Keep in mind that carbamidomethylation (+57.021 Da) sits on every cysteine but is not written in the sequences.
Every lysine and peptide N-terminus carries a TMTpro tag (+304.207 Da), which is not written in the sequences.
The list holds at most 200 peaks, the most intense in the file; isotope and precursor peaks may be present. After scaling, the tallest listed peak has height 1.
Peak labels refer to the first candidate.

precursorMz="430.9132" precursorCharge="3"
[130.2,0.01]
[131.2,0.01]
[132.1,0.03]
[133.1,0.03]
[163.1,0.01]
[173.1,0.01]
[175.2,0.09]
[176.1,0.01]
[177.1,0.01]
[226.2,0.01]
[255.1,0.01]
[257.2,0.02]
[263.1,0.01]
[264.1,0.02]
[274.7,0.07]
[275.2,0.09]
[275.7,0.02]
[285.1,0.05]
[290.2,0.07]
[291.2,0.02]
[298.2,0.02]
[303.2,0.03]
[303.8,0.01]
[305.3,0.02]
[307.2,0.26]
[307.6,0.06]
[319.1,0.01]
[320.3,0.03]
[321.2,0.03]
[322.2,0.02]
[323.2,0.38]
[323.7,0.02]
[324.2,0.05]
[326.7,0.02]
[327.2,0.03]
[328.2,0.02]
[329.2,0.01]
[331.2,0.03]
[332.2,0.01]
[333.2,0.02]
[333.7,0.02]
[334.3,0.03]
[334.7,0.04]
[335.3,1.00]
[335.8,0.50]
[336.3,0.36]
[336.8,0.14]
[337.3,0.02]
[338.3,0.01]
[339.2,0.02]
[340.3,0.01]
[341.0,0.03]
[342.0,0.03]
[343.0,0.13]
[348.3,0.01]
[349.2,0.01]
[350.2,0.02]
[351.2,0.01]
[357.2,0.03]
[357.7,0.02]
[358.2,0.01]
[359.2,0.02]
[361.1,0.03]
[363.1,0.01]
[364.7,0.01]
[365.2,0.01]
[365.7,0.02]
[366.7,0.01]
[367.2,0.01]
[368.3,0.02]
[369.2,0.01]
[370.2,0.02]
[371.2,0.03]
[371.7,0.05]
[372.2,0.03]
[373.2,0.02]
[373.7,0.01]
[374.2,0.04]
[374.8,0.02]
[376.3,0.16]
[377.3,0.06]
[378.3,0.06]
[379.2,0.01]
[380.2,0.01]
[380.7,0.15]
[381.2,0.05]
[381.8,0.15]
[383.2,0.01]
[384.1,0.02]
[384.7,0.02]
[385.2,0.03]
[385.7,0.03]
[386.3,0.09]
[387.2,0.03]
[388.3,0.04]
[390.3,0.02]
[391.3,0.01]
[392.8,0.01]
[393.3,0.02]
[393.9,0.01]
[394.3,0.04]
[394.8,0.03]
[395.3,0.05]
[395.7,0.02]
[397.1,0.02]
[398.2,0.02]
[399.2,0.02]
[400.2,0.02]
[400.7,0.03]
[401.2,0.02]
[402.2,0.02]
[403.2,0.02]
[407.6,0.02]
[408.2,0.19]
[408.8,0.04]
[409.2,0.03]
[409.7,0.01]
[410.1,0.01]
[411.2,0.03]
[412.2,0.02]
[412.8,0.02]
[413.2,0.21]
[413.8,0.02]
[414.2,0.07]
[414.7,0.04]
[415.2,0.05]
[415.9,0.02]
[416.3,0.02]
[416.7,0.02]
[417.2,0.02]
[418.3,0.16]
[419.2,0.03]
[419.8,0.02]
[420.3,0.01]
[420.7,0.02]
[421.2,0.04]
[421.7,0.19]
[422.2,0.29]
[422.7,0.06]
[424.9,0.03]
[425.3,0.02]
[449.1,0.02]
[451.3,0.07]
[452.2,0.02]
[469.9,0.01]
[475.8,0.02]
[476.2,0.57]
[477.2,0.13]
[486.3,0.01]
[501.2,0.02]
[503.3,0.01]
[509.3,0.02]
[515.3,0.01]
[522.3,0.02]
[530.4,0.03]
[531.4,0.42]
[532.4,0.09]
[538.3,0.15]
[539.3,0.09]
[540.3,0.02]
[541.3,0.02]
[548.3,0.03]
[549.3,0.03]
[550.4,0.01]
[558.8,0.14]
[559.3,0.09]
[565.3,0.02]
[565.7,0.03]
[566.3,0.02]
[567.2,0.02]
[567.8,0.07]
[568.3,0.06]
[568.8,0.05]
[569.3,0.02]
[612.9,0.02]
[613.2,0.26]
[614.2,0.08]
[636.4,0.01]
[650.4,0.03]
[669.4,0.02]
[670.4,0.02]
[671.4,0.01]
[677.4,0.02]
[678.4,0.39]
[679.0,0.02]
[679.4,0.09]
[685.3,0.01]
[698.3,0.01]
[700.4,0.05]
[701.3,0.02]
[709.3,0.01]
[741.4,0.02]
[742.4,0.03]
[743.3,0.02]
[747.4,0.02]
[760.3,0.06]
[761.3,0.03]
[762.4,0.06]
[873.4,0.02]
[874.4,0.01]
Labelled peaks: {"175.2": "y1 +R", "290.2": "y2 +D", "476.2": "y3 +W", "613.2": "y4 +H", "307.2": "y4^2+", "760.3": "y5 +F", "380.7": "y5^2+", "873.4": "y6 +I", "418.3": "b1 +L", "531.4": "b2 +I", "678.4": "b3 +F", "408.2": "b4^2+ +H", "558.8": "b6^2+ +WD", "650.4": "a3", "419.2": "b1 13C", "477.2": "y3 13C", "532.4": "b2 13C", "614.2": "y4 13C", "761.3": "y5 13C", "874.4": "y6 13C"}
Possible peptides: {"LIFHWDR": "99%"}
Mods: only the fixed ones
Share of listed intensity explained: 28%
Bond coverage: 6 of 6
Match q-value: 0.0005
From protein: DNA repair protein RAD51 homolog 3 (RAD51C, O43502)
Residues: 313-319
Organism: Homo sapiens
Observed mass: 1289.718 Da

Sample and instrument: The sample was sourced from Homo sapiens. Ramos cells treated with competitors (50 µM, 3 h) then alkyne probes (10 µM, 1 h); lysate click-conjugated to biotin-azide, streptavidin-enriched, on-bead trypsin digest, TMT labelled, fractionated; C18 nanoLC, Orbitrap MS3-based TMT quantification. Recorded for this sample: strain: Ramos; material: cells; extract: streptavidin enrichment of probe-labelled proteins (protein-directed ABPP); method: TMT multiplex, MS3, Orbitrap; multiplexed conditions: DMSO or competitors FWG-1A, FWG-1B, FWG-2A, FWG-2B (50 µM, 3 h) followed by alkyne probes FWG-3A, FWG-3B, FWG-4A, FWG-4B (10 µM, 1 h); fraction: 10. Digestion: trypsin. These are CID spectra. The fragment scans are low resolution (about ±0.5 m/z).